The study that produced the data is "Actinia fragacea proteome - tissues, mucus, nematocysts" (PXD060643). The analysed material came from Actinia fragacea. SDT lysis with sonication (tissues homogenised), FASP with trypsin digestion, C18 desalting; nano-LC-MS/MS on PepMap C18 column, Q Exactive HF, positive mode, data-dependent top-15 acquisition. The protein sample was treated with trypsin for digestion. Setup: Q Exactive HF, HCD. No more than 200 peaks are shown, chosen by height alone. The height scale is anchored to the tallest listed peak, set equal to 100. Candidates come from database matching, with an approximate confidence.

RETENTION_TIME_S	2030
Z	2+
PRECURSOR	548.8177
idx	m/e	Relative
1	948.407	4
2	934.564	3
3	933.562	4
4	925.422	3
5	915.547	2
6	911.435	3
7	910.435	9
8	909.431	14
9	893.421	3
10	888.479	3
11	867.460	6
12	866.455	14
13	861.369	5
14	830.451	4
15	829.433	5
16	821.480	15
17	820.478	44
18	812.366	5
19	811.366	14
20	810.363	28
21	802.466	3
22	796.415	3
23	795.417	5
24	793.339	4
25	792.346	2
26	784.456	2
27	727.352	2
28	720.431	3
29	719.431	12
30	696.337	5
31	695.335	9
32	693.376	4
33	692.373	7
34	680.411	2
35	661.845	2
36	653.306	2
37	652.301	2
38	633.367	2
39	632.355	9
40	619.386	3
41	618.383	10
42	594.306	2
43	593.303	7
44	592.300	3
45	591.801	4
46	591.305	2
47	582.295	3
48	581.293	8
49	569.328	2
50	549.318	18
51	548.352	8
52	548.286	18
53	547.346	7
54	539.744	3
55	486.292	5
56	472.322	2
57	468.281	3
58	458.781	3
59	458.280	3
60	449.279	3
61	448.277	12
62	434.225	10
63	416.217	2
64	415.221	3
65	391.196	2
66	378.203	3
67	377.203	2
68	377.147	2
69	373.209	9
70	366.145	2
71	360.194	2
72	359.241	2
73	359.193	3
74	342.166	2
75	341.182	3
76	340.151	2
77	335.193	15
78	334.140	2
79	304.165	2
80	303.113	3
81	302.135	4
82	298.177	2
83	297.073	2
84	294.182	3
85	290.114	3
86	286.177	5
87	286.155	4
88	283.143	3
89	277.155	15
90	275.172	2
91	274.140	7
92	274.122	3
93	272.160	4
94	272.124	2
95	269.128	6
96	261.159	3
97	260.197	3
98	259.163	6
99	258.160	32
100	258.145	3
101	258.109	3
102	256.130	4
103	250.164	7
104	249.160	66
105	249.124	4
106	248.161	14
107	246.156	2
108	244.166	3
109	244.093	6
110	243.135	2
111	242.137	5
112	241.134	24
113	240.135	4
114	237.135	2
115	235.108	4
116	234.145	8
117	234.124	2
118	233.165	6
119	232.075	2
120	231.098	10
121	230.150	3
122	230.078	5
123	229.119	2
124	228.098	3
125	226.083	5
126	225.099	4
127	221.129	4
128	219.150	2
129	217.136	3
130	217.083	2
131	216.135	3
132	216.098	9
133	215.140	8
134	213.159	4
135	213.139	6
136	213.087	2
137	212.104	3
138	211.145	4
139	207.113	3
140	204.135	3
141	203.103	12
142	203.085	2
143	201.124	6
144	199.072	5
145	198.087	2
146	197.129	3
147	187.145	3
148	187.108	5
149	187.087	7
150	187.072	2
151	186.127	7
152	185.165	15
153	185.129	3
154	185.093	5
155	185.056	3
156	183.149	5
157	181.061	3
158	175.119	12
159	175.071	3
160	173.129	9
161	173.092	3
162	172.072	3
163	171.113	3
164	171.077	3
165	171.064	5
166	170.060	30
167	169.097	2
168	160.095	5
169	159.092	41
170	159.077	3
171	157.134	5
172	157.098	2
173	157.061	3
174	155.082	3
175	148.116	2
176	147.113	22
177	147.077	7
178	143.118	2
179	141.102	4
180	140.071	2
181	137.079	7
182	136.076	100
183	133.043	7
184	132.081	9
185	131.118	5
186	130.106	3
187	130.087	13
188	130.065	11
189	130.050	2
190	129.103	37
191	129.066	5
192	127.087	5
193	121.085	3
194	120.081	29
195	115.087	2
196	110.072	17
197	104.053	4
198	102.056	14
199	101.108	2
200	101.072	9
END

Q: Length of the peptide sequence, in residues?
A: A total of 10 residues.

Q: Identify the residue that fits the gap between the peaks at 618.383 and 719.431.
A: Gap: 101.048 | Match: threonine (T) | Residue mass: 101.048

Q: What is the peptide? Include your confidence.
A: YLTTAVITSK
How sure: confident
Next best: none

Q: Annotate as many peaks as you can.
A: 147.113 -> y1 +K; 234.145 -> y2 +S; 335.193 -> y3 +T; 448.277 -> y4 +I; 618.383 -> y6 +AV; 719.431 -> y7 +T; 820.478 -> y8 +T; 933.562 -> y9 +L; 277.155 -> b2 +YL; 378.203 -> b3 +T; 129.103 -> y1-H2O; 130.087 -> y1-NH3; 216.135 -> y2-H2O; 802.466 -> y8-H2O; 915.547 -> y9-H2O; 458.280 -> y9-H2O++; 249.160 -> a2; 256.130 -> int TTA-H2O; 272.160 -> int TAV; 274.140 -> int TTA; 373.209 -> int TTAV; 101.108 -> imm(K); 136.076 -> imm(Y); 137.079 -> imm(Y) 13C; 148.116 -> y1 13C; 250.164 -> a2 13C; 449.279 -> y4 13C; 458.781 -> y9-H2O++ 13C; 619.386 -> y6 13C; 720.431 -> y7 13C; 821.480 -> y8 13C; 934.564 -> y9 13C
Likely co-fragmented peptide: WVDNFGETK (2+), giving 248.161 -> y2; 286.155 -> b2; 377.203 -> y3; 434.225 -> y4; 581.293 -> y5; 695.335 -> y6; 810.363 -> y7; 909.431 -> y8